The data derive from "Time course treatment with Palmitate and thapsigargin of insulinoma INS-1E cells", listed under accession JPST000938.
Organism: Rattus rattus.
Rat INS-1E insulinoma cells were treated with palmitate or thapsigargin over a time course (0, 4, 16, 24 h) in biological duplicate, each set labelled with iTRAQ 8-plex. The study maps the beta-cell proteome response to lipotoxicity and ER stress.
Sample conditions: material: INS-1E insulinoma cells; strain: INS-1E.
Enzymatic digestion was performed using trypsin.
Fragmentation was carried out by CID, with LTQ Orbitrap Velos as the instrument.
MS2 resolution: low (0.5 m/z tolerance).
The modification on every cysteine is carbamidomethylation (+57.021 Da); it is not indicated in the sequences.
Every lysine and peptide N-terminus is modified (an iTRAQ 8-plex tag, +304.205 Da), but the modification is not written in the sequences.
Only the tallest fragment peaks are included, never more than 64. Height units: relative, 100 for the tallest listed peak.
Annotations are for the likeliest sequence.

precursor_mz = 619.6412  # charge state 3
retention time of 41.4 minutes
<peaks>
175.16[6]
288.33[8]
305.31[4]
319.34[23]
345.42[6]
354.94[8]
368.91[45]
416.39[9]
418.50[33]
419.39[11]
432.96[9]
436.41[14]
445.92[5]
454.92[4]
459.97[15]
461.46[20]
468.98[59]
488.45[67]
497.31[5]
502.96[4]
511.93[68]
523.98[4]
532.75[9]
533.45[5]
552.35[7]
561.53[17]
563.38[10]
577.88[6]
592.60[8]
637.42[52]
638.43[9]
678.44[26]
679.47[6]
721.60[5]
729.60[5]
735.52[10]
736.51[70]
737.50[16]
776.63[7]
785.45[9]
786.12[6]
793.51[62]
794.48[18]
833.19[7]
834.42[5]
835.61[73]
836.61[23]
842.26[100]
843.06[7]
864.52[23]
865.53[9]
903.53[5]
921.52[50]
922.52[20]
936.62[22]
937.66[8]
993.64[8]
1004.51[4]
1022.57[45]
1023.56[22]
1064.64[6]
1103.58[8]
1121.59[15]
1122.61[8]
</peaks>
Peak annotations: 175.16 -> y1; 288.33 -> y2; 319.34 -> b2(2+); 368.91 -> b3(2+); 416.39 -> y3; 418.50 -> b4(2+); 432.96 -> y7(2+); 461.46 -> y8(2+); 468.98 -> b5(2+); 488.45 -> b6-H2O(2+); 497.31 -> b6(2+); 502.96 -> y9-H2O(2+); 511.93 -> y9(2+); 523.98 -> b7-H2O(2+); 532.75 -> b7(2+); 552.35 -> y10-H2O(2+); 561.53 -> y10(2+); 563.38 -> y4; 637.42 -> b2; 638.43 -> b2 13C; 678.44 -> y5; 679.47 -> y5 13C; 721.60 -> b10(2+); 736.51 -> b3; 737.50 -> b3 13C; 776.63 -> b11-H2O(2+); 785.45 -> b11(2+); 793.51 -> y6; 794.48 -> y6 13C; 833.19 -> b12-H2O(2+); 835.61 -> b4; 836.61 -> b4 13C; 842.26 -> b12(2+); 864.52 -> y7; 865.53 -> y7 13C; 903.53 -> y8-H2O; 921.52 -> y8; 922.52 -> y8 13C; 936.62 -> b5; 937.66 -> b5 13C; 993.64 -> b6; 1004.51 -> y9-H2O; 1022.57 -> y9; 1023.56 -> y9 13C; 1064.64 -> b7; 1103.58 -> y10-H2O; 1121.59 -> y10; 1122.61 -> y10 13C
Match: NW(+31.99)VVTGADDM(+15.99)QIR
Assignment confidence: probable, 90%
PTMs: dioxidation on W2 and oxidation on M10; Formula: C71[13C]7H125N22[15N]O27S; Explained intensity: 90%